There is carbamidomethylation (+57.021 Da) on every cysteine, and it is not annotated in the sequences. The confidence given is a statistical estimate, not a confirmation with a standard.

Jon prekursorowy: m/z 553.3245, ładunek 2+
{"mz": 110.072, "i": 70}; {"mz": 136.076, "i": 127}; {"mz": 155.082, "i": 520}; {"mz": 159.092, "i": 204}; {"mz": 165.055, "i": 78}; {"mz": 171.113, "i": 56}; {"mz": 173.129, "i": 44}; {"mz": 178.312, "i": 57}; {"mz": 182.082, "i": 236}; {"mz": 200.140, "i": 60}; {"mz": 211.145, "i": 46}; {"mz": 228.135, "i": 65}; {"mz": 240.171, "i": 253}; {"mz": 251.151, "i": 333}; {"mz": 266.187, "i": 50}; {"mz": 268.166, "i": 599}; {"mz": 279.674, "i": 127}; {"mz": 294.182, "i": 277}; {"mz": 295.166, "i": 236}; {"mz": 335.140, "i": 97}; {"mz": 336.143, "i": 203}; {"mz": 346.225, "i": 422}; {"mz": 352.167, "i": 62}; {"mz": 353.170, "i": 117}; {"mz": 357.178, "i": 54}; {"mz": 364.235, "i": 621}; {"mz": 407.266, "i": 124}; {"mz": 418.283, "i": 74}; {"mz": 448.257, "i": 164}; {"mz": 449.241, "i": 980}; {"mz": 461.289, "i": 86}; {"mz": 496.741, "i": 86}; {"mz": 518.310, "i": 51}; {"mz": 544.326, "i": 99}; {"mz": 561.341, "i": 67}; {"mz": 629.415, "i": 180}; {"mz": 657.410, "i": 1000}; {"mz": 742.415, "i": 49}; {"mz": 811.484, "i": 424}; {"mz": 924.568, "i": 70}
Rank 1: HLLPPVPGLY
Confidence: 0.99
Mods: none
Calculated monoisotopic mass: 1104.6332 Da
Protein match: Nectin-2 (NECTIN2, Q92692)
Species: Homo sapiens
Cleavage: one end was not made by the enzyme
Order taken from the database: H1-L2, P7-G8
Labelled peaks: 182.08 [y1 +Y], 295.17 [y2 +L], 449.24 [y4 +PG], 742.42 [y7 +PPV], 251.15 [b2 +HL], 364.24 [b3 +L], 461.29 [b4 +P], 279.67 [b5 2+ +P], 657.41 [b6 +V], 811.48 [b8 +PG], 924.57 [b9 +L], 346.23 [b3-H2O], 629.42 [a6], 544.33 [precursor-H2O 2+], 155.08 [int(PG)], 171.11 [int(GL)], 211.15 [int(LP)], 268.17 [int(PGL)], 294.18 [int(PPV)], 407.27 [int(LPPV)], 448.26 [int(PPVPG)], 561.34 [int(PPVPGL)], 110.07 [imm. H], 136.08 [imm. Y]

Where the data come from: The sample is from Homo sapiens. Recorded for this sample: method: Orbitrap Fusion Lumos, chymotrypsin digest, EThcD. Proteolysis: chymotrypsin. The data were collected using HCD fragmentation.